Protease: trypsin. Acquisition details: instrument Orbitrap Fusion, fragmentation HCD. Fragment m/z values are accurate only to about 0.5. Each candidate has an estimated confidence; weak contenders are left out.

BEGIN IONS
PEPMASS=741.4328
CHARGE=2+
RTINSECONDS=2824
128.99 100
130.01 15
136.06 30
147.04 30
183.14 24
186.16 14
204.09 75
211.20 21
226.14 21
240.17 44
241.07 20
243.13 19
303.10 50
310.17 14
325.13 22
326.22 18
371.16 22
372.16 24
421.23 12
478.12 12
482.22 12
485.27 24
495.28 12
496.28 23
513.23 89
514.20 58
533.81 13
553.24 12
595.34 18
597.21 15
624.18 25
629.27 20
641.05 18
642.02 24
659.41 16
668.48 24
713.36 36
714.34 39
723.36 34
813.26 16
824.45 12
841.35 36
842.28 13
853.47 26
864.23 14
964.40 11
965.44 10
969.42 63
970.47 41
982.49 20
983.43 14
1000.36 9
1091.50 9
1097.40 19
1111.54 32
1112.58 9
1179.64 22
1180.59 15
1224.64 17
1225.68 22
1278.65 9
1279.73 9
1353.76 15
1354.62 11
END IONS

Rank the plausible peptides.
KELEEIVQPIVGK
Probability: 0.99
Next best: none

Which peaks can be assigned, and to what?
128.99 = y1-H2O, 147.04 = y1, 204.09 = y2, 240.17 = b2-H2O, 303.10 = y3, 371.16 = b3, 421.23 = b7++, 482.22 = b4-H2O, 485.27 = b8++, 495.28 = y5-H2O, 496.28 = y5-NH3, 513.23 = y5, 533.81 = b9++, 629.27 = b5, 668.48 = b12++ or y12-H2O++, 723.36 = y7-NH3, 824.45 = b7-NH3, 841.35 = b7, 842.28 = b7 iso1, 853.47 = y8, 969.42 = b8, 970.47 = b8 iso1, 982.49 = y9, 983.43 = y9 iso1, 1111.54 = y10, 1112.58 = y10 iso1, 1179.64 = b10, 1180.59 = b10 iso1, 1224.64 = y11, 1278.65 = b11, 1279.73 = b11 iso1, 1353.76 = y12, 1354.62 = y12 iso1

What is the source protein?
Endoplasmic reticulum chaperone BiP (hspa5, Q91883), residues 622 to 634 (other genes whose proteins hold it: 4).

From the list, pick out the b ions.
b3, b5, b7, b8, b9, b10 and b11.